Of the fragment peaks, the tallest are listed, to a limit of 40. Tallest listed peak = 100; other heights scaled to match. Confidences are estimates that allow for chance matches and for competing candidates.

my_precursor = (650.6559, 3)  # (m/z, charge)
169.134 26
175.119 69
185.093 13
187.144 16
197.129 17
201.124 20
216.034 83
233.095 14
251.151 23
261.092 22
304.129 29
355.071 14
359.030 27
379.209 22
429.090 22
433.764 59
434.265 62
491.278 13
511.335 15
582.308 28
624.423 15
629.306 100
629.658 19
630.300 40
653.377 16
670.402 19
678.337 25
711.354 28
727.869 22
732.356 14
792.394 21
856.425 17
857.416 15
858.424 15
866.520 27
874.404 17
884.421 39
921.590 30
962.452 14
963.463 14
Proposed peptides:
1) RILQLC(cam)M(ox)GNHELYMR	90%
Calculated mass: 1948.9434 Da
Error: +1.3 ppm
Bonds covered: 6 of 14
Species: Bos taurus
Observed mass: 1948.946 Da
Stretches of unproven order: R1-Q4, C6-G8, N9-H10, L12-M14
Peaks accounted for:
y1+	175.119
y5+	711.354
y4+	582.308
b5+	624.423
b4+	511.335
y7+ iso1	963.463
y7+	962.452

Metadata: The biological material was derived from Bos taurus. Conditions of this sample: material: anterior pituitary; time: 21 weeks of age. The peptides come from proteins digested with trypsin. MS instrument: Q Exactive HF | fragmentation: HCD.